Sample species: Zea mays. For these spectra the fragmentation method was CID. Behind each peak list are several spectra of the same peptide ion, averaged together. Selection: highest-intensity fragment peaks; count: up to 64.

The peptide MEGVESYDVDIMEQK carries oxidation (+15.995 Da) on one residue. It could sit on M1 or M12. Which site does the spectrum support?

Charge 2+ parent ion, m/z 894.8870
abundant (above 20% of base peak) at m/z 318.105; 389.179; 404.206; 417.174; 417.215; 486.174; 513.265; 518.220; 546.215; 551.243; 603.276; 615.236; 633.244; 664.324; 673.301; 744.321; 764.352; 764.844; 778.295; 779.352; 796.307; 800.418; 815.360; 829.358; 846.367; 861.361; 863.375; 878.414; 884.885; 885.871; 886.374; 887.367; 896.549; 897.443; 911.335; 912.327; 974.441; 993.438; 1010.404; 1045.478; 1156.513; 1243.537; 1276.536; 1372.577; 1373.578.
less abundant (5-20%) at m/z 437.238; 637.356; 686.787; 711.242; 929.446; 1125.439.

MEGVESYDVDIM[+15.9949]EQK, modified at M12. The modification must be on M12, not on M1, to fit b4 at 417.174, y13(2+) at 764.844 and y8 at 993.438.

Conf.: 99%
Identified fragments: 318.105 (b3), 389.179 (a4), 404.206 (y3), 417.174 (b4), 518.220 (a5), 546.215 (b5), 551.243 (y4), 615.236 (b6-H2O), 633.244 (b6), 664.324 (y5), 686.787 (y11(2+)), 764.844 (y13(2+)), 778.295 (b7-H2O), 779.352 (y6), 796.307 (b7), 829.358 (y14(2+)), 878.414 (y7), 885.871 (parent-H2O(2+)), 886.374 (parent-NH3(2+)), 911.335 (b8), 912.327 (b8 iso1), 929.446 (y8-CH4SO), 993.438 (y8), 1010.404 (b9), 1125.439 (b10), 1156.513 (y9), 1243.537 (y10), 1372.577 (y11), 1373.578 (y11 iso1)